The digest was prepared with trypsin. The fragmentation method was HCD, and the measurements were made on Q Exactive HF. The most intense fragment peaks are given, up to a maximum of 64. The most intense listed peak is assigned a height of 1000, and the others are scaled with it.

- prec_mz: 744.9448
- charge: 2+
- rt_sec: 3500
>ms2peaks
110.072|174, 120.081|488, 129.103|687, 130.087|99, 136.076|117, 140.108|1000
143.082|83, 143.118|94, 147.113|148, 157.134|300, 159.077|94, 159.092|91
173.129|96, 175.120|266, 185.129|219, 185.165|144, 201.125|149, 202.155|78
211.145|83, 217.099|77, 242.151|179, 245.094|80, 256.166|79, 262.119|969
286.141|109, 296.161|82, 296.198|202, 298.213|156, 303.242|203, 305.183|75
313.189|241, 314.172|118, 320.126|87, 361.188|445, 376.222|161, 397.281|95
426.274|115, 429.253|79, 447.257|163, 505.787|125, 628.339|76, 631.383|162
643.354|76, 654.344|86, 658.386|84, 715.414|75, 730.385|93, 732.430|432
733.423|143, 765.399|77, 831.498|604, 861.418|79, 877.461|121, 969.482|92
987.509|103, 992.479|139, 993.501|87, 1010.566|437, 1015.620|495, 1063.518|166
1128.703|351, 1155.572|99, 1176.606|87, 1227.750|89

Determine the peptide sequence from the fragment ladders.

The precursor's neutral mass is 1487.875 Da, given m/z 744.9448 and charge 2+.

Series: y; read from: C-terminus; start: water plus a proton (19.018):
y1 147.113: +128.095 = K
y3 305.183: +158.070 = a gap consistent with A + S, or G + T
y4 376.222: +71.039 = A
y5 447.257: +71.035 = A
y 631.383: +184.126 = a gap consistent with A + L/I
y 732.430: +101.047 = T
y 831.498: +99.068 = V
y 1015.620: +184.122 = a gap consistent with A + L/I
y 1128.703: +113.083 = L/I
MH+ minus the last y ion: 360.18 = a gap that this step does not resolve

The b ladder begins at 1.007 (a proton) and is read from the N-terminus:
b2 262.119: +261.112 = a gap consistent with F + N
b3 361.188: +99.069 = V
b 658.386: +297.198 = a gap that this step does not resolve

These singly charged ions give only part of the sequence: {261.112}VL{184.122}VT{184.126}AA{158.070}K. I and L are not distinguished.

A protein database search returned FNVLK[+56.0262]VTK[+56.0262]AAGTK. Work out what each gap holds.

261.112: FN, 261.111 by calculation
184.122: K[+56.0262], 184.121 by calculation
184.126: K[+56.0262], 184.121 by calculation
158.070: GT, 158.069 by calculation
Peptide mass: 1487.871 Da (calculated).

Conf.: highly likely
Matched peaks:
| m/z | ion |
|---|---|
| 120.081 | imm F |
| 129.103 | y1-H2O |
| 130.087 | y1-NH3 |
| 147.113 | y1 |
| 245.094 | b2-NH3 |
| 262.119 | b2 |
| 305.183 | y3 |
| 361.188 | b3 |
| 376.222 | y4 |
| 397.281 | int(VLK[+56.0262]) |
| 429.253 | y5-H2O |
| 447.257 | y5 |
| 631.383 | y6 |
| 658.386 | b5 |
| 732.430 | y7 |
| 831.498 | y8 |
| 1015.620 | y9 |
| 1128.703 | y10 |